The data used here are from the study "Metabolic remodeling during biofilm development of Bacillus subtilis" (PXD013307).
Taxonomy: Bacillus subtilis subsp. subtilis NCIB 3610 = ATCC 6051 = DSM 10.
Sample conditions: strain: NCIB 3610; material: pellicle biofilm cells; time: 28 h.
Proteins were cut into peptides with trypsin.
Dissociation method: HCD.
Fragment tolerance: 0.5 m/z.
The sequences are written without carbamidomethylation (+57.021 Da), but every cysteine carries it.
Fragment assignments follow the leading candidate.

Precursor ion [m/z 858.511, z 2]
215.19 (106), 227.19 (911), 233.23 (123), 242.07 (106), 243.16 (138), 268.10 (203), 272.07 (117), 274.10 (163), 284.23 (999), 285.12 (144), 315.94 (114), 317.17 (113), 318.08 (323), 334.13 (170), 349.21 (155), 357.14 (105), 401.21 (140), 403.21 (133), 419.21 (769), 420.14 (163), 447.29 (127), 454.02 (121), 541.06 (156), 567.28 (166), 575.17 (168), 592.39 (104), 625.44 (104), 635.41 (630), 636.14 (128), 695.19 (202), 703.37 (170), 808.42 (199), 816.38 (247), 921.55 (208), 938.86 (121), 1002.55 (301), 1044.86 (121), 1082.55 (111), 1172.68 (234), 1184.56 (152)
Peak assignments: [(227.19, "b(2)"), (284.23, "b(3)"), (349.21, "y(3)"), (419.21, "a(4)"), (447.29, "b(4)"), (635.41, "y(11)^2+"), (703.37, "y(6)"), (816.38, "y(7)"), (1002.55, "y(8)"), (1172.68, "y(10)")]
Likeliest peptide: LLGYPGLWLQLLTTK
Conf.: 99%
Runners-up: none
Monoisotopic mass: 1715.0022 Da; Share of listed intensity explained: 51%; Bond coverage: 8 of 14; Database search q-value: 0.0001